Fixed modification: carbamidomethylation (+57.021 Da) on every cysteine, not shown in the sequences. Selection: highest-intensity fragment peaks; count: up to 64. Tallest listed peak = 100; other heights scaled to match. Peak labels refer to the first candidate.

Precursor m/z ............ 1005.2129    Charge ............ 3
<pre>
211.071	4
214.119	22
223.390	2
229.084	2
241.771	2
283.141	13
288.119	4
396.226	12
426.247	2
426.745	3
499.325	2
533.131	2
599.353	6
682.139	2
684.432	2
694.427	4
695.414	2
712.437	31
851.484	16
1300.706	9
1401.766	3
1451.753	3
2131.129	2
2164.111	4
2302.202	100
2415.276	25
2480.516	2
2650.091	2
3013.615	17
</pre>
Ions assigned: y7 = 851.484; y7^2+ = 426.247; y20 = 2302.202; y21 = 2415.276; y23^2+ = 1300.706; b2 = 214.119; b6 = 599.353; b7 = 712.437; b3-H2O = 283.141; b4-H2O = 396.226; b7-H2O = 694.427; b7-NH3 = 695.414; parent = 3013.615
Shortlist:
- NVSIGKLPSAPKEYIVVHDDPTRPQPR (prob. 60%)
- none of these (prob. 40%)

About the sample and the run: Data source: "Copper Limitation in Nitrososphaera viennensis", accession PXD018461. The sample material stems from Nitrososphaera viennensis EN76. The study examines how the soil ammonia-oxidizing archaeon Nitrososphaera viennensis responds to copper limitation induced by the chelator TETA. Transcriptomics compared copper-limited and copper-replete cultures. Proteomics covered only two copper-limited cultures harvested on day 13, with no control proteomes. Digest: trypsin. The instrument in this experiment was Q Exactive Plus. Fragment peaks have been charge-reduced to 1+ wherever their charge could be determined.